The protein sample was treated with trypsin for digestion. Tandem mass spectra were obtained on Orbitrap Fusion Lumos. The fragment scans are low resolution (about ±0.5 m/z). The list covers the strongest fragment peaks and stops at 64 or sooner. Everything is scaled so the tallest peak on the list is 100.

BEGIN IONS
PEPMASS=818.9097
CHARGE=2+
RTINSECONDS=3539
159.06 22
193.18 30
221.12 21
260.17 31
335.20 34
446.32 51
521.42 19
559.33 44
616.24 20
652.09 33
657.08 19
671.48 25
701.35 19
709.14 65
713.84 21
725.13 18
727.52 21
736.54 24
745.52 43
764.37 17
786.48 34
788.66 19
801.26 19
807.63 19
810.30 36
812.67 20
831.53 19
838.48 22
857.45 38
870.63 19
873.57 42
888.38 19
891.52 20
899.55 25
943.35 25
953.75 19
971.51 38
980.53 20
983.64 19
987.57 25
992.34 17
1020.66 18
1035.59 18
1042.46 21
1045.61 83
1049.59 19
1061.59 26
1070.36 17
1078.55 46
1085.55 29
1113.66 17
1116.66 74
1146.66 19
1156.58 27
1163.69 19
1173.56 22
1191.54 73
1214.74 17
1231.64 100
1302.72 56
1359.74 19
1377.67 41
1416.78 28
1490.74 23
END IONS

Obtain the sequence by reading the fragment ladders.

Precursor m/z 818.9097 at 2+ works out to 1635.805 Da neutral mass.

With water plus a proton (19.018) as the starting point, the y ladder from the C-terminus reads:
y2 260.17: +241.15 = tentatively K/Q + L/I, order unknown
y3 446.32: +186.15 = W
y4 559.33: +113.01 = L/I
y5 745.52: +186.19 = W
y6 873.57: +128.05 = K/Q
y8 1045.61: +172.04 = tentatively A + T, or D + G, order unknown
y9 1116.66: +71.05 = A
y10 1231.64: +114.98 = D
y11 1302.72: +71.08 = A
y12 1416.78: +114.06 = N
Interval from the last y ion to the full peptide (MH+): 220.03 = tentatively G + Y, order unknown

Stepping through the b ions from the N-terminus, beginning from a proton (1.007):
b2 221.12: +220.11 = tentatively G + Y, order unknown
b3 335.20: +114.08 = N
b 764.37: +429.17 = an unassigned stretch
b 1078.55: +314.18 = tentatively K/Q + W, order unknown
b 1191.54: +112.99 = L/I
b 1377.67: +186.13 = W
b 1490.74: +113.07 = L/I
The gap from the last b ion to the whole peptide (MH+, less water) is 128.06, which corresponds to K/Q

Putting the steps together: [220.11 Da]NADA[172.04 Da](K/Q)WLWL(K/Q). This is not a full sequence. Leu and Ile weigh the same, so both are written L.

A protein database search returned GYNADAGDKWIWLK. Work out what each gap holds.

220.11 Da is GY, whose residues add up to 220.085.
172.04 Da is GD, whose residues add up to 172.048.
Calculated mass 1635.805 Da; observed 1635.805 Da.

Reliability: 0.99
Marked peaks: 159.06 (imm W) | 193.18 (a2) | 221.12 (b2) | 260.17 (y2) | 335.20 (b3) | 446.32 (y3) | 559.33 (y4) | 652.09 (y11²⁺) | 709.14 (y12²⁺) | 727.52 (y5-H2O) | 745.52 (y5) | 764.37 (b8) | 810.30 (prec-H2O²⁺) | 873.57 (y6) | 1045.61 (y8) | 1078.55 (b10) | 1116.66 (y9) | 1173.56 (b11-H2O) | 1191.54 (b11) | 1214.74 (y10-NH3) | 1231.64 (y10) | 1302.72 (y11) | 1359.74 (b12-H2O) | 1377.67 (b12) | 1416.78 (y12) | 1490.74 (b13)